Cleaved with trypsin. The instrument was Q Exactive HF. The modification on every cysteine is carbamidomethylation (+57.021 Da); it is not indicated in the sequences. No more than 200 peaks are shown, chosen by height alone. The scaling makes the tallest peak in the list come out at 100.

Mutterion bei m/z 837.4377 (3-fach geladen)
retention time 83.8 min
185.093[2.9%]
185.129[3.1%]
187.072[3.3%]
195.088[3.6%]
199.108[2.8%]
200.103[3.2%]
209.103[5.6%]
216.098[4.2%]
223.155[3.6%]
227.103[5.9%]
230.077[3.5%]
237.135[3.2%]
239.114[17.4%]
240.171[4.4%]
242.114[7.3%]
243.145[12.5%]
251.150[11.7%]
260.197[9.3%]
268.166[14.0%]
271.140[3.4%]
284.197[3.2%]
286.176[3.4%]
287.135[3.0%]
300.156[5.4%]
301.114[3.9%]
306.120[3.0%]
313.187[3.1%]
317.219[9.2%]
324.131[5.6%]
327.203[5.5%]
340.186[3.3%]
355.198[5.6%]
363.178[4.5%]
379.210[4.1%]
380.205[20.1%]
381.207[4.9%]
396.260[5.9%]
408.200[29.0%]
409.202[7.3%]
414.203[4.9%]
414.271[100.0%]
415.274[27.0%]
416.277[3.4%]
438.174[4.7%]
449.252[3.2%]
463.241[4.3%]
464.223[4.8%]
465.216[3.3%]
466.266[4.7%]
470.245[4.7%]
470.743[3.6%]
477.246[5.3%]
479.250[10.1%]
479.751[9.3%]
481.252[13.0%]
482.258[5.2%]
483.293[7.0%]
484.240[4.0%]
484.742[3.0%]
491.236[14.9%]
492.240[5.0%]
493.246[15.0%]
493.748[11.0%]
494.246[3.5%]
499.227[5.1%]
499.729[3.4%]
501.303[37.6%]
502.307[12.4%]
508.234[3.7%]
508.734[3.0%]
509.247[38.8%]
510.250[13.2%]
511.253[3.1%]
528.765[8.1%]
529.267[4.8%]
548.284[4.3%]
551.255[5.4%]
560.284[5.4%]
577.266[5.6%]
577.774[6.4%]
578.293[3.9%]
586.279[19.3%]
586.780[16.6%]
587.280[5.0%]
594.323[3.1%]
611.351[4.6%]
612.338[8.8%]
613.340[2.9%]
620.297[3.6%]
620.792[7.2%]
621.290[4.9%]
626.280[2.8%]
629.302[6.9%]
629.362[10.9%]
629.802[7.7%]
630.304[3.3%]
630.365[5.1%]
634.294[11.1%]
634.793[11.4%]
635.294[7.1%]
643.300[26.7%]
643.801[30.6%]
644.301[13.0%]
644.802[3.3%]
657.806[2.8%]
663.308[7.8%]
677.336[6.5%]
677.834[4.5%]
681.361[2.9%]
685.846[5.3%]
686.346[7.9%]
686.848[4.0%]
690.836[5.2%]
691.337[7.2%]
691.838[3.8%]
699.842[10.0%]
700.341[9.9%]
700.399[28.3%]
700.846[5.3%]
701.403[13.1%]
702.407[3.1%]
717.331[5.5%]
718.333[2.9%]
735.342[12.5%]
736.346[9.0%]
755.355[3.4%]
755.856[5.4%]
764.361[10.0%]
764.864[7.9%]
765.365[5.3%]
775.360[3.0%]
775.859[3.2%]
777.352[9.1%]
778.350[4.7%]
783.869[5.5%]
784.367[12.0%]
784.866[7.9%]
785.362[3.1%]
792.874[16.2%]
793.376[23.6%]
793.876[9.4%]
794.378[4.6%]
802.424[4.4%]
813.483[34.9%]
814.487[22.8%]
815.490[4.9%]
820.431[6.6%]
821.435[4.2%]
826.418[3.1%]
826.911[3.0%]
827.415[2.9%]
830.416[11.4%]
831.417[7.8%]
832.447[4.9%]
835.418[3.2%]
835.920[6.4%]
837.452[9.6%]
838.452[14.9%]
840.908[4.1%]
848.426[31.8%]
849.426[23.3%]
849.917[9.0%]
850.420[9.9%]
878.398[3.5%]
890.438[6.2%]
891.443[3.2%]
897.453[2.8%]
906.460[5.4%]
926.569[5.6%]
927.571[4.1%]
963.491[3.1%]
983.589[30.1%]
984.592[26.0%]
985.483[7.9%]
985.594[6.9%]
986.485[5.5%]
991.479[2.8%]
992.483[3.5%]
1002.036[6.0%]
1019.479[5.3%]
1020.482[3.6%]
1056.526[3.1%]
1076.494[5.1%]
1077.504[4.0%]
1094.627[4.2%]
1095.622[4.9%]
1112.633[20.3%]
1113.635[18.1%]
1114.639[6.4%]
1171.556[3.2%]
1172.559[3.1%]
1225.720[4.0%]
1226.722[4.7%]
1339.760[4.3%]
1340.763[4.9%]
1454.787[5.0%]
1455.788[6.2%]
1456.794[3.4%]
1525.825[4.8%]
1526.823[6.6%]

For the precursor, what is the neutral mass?
By the relation M = (m/z − 1.00728) × 3, M is 2509.291 Da.

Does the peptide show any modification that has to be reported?
Nope.

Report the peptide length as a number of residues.
It contains 25 residues.

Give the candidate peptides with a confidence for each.
  GGGVHTPELHADNLEGILAQSPGLK [0.99]

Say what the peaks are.
185.09 internal SP, 185.13 internal LA, 187.07 internal AD, 199.11 internal TP, 200.10 internal AQ, 209.10 internal HA, 216.10 internal QS, 223.16 internal LH-CO, 227.10 internal PE, 230.08 internal DN, 237.14 internal VH, 239.11 internal HT, 242.11 internal SPG, 243.15 a4, 251.15 internal LH, 260.20 y2, 268.17 internal PGL, 271.14 b4, 284.20 internal GIL, 287.14 internal AQS, 300.16 internal LEG, 301.11 internal ADN, 313.19 internal LAQ, 317.22 y3, 324.13 internal HAD, 340.19 internal PEL, 355.20 internal SPGL, 380.21 a5, 381.21 a5 isotope, 396.26 y4-H2O, 408.20 b5, 409.20 b5 isotope, 414.27 y4, 415.27 y4 isotope, 416.28 y4 2nd isotope, 438.17 internal HADN, 477.25 internal PELH, 481.25 a6, 482.26 a6 isotope, 483.29 y5-H2O, 484.24 b10-H2O++, 484.74 b10-H2O++ isotope, 491.24 b6-H2O, 492.24 b6-H2O isotope, 493.25 b10++, 493.75 b10++ isotope, 494.25 b10++ 2nd isotope, 501.30 y5, 502.31 y5 isotope, 509.25 b6, 510.25 b6 isotope, 511.25 b6 2nd isotope, 528.77 b11++, 529.27 b11++ isotope, 548.28 internal PELHA, 586.28 b12++, 586.78 b12++ isotope, 587.28 b12++ 2nd isotope, 611.35 y6-H2O, 612.34 y6-NH3, 613.34 y6-NH3 isotope, 629.36 y6, 630.37 y6 isotope, 634.29 b13-H2O++, 634.79 b13-NH3++, 635.29 b13-NH3++ isotope, 643.30 b13++, 643.80 b13++ isotope, 644.30 b13++ 2nd isotope, 644.80 b13++ 3rd isotope, 663.31 internal PELHAD, 690.84 b14-H2O++, 691.34 b14-H2O++ isotope, 691.84 b14-H2O++ 2nd isotope, 699.84 b14++, 700.34 b14++ isotope, 700.40 y7, 700.85 b14++ 2nd isotope, 701.40 y7 isotope, 702.41 y7 2nd isotope, 717.33 b8-H2O, 718.33 b8-H2O isotope, 735.34 b8, 736.35 b8 isotope, 755.36 b15-H2O++, 755.86 b15-NH3++, 764.36 b15++, 764.86 b15++ isotope, 765.37 b15++ 2nd isotope, 783.87 b16-H2O++, 784.37 b16-NH3++, 784.87 b16-NH3++ isotope, 785.36 b16-NH3++ 2nd isotope, 792.87 b16++, 793.38 b16++ isotope, 793.88 b16++ 2nd isotope, 794.38 b16++ 3rd isotope, 813.48 y8, 814.49 y8 isotope, 815.49 y8 2nd isotope, 820.43 a9, 821.44 a9 isotope, 830.42 b9-H2O, 831.42 b9-H2O isotope, 840.91 b17-NH3++, 848.43 b9, 849.43 b9 isotope, 897.45 b18-NH3++, 926.57 y9, 927.57 y9 isotope, 983.59 y10, 984.59 y10 isotope, 985.48 b10, 985.59 y10 2nd isotope, 986.49 b10 isotope, 1056.53 b11, 1094.63 y11-H2O, 1095.62 y11-H2O isotope, 1112.63 y11, 1113.64 y11 isotope, 1114.64 y11 2nd isotope, 1171.56 b12, 1172.56 b12 isotope, 1225.72 y12, 1226.72 y12 isotope, 1339.76 y13, 1340.76 y13 isotope, 1454.79 y14, 1455.79 y14 isotope, 1456.79 y14 2nd isotope, 1525.83 y15, 1526.82 y15 isotope

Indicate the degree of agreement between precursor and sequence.
The calculated m/z equals 837.4381; accordingly, the error equals -0.5 ppm.

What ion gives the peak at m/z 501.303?
m/z 501.303 is labelled y5, which refers to the last 5 residues (SPGLK), charge 1+.

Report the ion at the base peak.
m/z 414.271 is identified as y4, representing the last 4 residues (PGLK), charge 1+.

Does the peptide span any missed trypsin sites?
Missed cleavages: none.